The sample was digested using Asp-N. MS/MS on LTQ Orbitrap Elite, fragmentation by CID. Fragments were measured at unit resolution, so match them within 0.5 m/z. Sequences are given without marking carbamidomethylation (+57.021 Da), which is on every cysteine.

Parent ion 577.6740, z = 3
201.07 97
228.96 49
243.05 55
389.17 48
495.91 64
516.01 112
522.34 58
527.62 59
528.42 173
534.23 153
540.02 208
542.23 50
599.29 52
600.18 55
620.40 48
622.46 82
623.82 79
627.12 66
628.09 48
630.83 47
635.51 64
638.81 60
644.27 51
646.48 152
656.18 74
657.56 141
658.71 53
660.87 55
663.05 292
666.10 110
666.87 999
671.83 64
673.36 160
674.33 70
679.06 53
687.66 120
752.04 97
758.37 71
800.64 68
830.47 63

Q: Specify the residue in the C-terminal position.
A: Leucine or isoleucine (L/I)

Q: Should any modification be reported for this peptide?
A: No reportable modification.

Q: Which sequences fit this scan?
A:
1. DLEKIKAFINAVKEL	99%

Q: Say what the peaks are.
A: 201.07 is a2; 243.05 is y2-H2O; 389.17 is y3; 534.23 is b14+++; 599.29 is b5; 622.46 is b11++; 663.05 is b12-H2O++; 671.83 is b12++; 673.36 is y6; 674.33 is y6 isotope; 687.66 is y12++; 752.04 is y13++; 800.64 is b14++